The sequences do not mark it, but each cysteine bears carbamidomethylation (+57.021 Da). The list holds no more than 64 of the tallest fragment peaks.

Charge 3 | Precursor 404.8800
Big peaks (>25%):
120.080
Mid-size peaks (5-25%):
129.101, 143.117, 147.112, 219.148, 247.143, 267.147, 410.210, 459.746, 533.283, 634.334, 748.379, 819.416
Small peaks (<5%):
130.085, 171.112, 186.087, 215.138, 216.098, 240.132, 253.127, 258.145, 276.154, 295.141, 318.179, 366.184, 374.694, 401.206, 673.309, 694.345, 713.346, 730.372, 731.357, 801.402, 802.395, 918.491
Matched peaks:
| m/z | ion |
|---|---|
| 147.112 | y1+ +K |
| 276.154 | y2+ +E |
| 533.283 | y4+ +EK |
| 267.147 | y4++ |
| 634.334 | y5+ +T |
| 748.379 | y6+ +N |
| 374.694 | y6++ |
| 819.416 | y7+ +A |
| 410.210 | y7++ |
| 918.491 | y8+ +V |
| 459.746 | y8++ |
| 295.141 | b2+ +FF |
| 129.101 | y1-H2O+ |
| 130.085 | y1-NH3+ |
| 258.145 | y2-H2O+ |
| 730.372 | y6-H2O+ |
| 731.357 | y6-NH3+ |
| 366.184 | y6-NH3++ |
| 801.402 | y7-H2O+ |
| 802.395 | y7-NH3+ |
| 401.206 | y7-H2O++ |
| 143.117 | int VA-CO |
| 171.112 | int VA |
| 186.087 | int AN |
| 216.098 | int NT |
| 219.148 | int FV-CO |
| 247.143 | int FV |
| 318.179 | int FVA |
| 120.080 | immonium F |
Proposed peptide: FFVANTEKEK (confident, 99%)
Formula: C56H85N13O17; Calculated monoisotopic mass: 1211.6186 Da; Intensity explained: 97%; Backbone bonds with an ion: 7 of 9; Protein: Ras GTPase-activating protein-binding protein gtbp-1 (gtbp-1, Q21351); Residues: 147-156; Protein's organism: Caenorhabditis elegans

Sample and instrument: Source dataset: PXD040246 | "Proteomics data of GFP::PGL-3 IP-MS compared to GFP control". The sample originates from Caenorhabditis elegans. Sample details: material: embryos; treatment: heat stress (26 °C); extract: GFP-Trap immunoprecipitation. Peptides were produced with trypsin as the protease. Setup: Orbitrap Exploris 480, HCD.